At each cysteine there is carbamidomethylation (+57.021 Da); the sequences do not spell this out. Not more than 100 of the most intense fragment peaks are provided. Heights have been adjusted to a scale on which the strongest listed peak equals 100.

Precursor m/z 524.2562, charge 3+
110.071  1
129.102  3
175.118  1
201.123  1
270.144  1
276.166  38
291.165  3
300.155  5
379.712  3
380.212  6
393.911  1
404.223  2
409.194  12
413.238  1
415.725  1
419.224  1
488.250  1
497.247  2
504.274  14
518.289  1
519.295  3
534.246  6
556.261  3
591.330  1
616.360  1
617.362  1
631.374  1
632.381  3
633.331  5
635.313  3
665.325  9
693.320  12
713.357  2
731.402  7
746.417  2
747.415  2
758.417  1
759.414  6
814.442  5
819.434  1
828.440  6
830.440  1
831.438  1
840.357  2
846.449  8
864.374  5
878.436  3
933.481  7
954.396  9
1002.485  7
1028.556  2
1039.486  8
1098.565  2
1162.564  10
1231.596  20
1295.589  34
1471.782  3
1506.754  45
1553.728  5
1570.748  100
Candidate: RHDFHM[Oxidation]NILDTR
Est. probability: 0.99
Modifications: oxidation on M6 | Molecular formula: C66H103N23O20S | Mass error: -0.2 ppm | Explained intensity: 64% | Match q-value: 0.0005 | Source protein: Programmed cell death protein 1 (Pdcd1, Q02242) | Location: 103-114 | Organism: Mus musculus | Residues the ladder does not order: R1-D3, L9-D10
Peak assignments: 1570.75 (precursor); 276.17 (y2); 1295.59 (b10); 1231.60 (b10-CH4SO); 504.27 (y4); 409.19 (b3); 693.32 (b5); 1162.56 (y9); 665.33 (a5); 954.40 (b7); 731.40 (y6); 534.25 (b8^2); 814.44 (y7-CH4SO); 556.26 (b4); 878.44 (y7); 840.36 (b6); 1098.57 (y9-CH4SO); 110.07 (H immonium); 175.12 (y1); 617.36 (y5); 488.25 (int. M[Oxidation]NIL)

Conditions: The sample under study is from Mus musculus. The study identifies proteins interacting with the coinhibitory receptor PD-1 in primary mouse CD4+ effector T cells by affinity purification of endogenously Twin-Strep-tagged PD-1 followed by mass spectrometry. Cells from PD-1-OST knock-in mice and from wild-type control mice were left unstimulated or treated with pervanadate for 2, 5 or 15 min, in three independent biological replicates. Recorded for this sample: material: CD4+ effector T cells; extract: Strep-Tactin affinity purification of PD-1 complexes. Peptides were generated by digestion with trypsin. Recorded on Orbitrap Fusion Lumos. Peaks come from MaxQuant's processed lists, in which most multiply charged fragments are given as 1+.